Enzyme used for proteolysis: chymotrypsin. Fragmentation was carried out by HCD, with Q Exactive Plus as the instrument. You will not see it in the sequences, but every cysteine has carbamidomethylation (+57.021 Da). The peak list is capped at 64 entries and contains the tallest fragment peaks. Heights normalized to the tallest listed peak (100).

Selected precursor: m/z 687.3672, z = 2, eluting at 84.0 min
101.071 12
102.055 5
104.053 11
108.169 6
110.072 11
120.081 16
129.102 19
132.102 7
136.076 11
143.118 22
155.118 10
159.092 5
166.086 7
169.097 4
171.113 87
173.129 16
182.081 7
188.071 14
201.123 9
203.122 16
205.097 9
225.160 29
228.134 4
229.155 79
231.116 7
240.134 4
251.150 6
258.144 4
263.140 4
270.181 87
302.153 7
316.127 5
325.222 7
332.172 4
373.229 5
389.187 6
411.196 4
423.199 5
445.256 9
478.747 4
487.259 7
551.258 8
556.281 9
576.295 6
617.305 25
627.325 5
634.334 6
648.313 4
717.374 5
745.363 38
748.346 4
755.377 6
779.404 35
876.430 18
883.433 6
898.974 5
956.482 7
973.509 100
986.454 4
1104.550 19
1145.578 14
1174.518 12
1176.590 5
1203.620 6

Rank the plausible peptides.
VAVMPPHIGDQPL - 99%

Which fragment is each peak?
101.07  imm Q
104.05  imm M
110.07  imm H
132.10  y1+
143.12  a2+
171.11  b2+
203.12  internal VM-CO
229.16  y2+
231.12  internal VM
251.15  internal HI
270.18  b3+
302.15  internal AVM
332.17  internal PPH
423.20  internal HIGD
445.26  internal PPHI
478.75  y9-NH3++
487.26  y9++
617.31  internal PPHIGD
648.31  internal PHIGDQ
779.40  y7+
956.48  y9-NH3+
973.51  y9+
1104.55  y10+
1145.58  b11+
1203.62  y11+

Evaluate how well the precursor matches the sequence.
Theory gives m/z 687.3659; the error is then +1.8 ppm.

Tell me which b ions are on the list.
b2, b3 and b11.

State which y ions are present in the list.
y1, y2, y7, y9, y10 and y11.

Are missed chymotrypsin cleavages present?
Zero missed sites.